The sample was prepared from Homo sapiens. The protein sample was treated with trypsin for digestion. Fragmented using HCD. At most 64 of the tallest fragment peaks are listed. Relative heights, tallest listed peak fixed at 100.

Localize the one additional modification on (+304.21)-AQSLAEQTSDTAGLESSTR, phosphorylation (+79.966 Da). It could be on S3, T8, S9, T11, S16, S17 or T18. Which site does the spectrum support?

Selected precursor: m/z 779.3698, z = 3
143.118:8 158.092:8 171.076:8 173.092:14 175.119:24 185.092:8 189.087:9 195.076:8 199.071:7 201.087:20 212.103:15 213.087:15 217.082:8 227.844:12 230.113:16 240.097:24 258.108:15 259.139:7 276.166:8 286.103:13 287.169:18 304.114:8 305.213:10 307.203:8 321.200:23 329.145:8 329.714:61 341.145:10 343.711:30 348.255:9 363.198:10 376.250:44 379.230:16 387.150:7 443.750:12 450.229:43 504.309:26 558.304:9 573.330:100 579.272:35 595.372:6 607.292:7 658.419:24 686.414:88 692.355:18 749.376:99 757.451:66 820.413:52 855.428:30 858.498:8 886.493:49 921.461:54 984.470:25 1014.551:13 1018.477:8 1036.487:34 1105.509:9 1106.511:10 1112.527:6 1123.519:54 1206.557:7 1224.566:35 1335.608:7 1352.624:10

Localization to S3 is in line with b5 at 855.428, b6 at 984.470 and y12 at 1224.566; localization to T8 is not. b5 at 855.428, y11 at 1123.519 and y12 at 1224.566 can be matched with the modification on S3, but not with it on S9. The ion evidence from y9 at 921.461, y11 at 1123.519 and y12 at 1224.566 matches a modified S3 and not a modification on T11. S3 is the modified position, so the peptide reads (+304.21)-AQS(+79.97)LAEQTSDTAGLESSTR.

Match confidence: confident, 99%
Peak annotations: [(158.092, "y1-NH3"), (171.076, "internal TS-H2O"), (173.092, "internal TA"), (175.119, "y1"), (189.087, "internal TS"), (199.071, "internal DT-H2O"), (201.087, "internal AE"), (212.103, "internal QT-H2O"), (217.082, "internal DT"), (230.113, "internal QT"), (240.097, "internal EQ-H2O"), (258.108, "internal EQ"), (259.139, "y2-NH3"), (276.166, "y2"), (286.103, "internal TSD-H2O"), (304.114, "internal TSD"), (305.213, "intact tag"), (329.145, "internal AEQ"), (348.255, "a1"), (363.198, "y3"), (376.250, "b1"), (450.229, "y4"), (504.309, "b2"), (573.330, "b3-H3PO4"), (579.272, "y5"), (686.414, "b4-H3PO4"), (692.355, "y6"), (749.376, "y7"), (757.451, "b5-H3PO4"), (820.413, "y8"), (855.428, "b5"), (886.493, "b6-H3PO4"), (921.461, "y9"), (984.470, "b6"), (1014.551, "b7-H3PO4"), (1018.477, "y10-H2O"), (1036.487, "y10"), (1105.509, "y11-H2O"), (1106.511, "y11-H2O M+1"), (1112.527, "b7"), (1123.519, "y11"), (1206.557, "y12-H2O"), (1224.566, "y12"), (1335.608, "y13-NH3"), (1352.624, "y13")]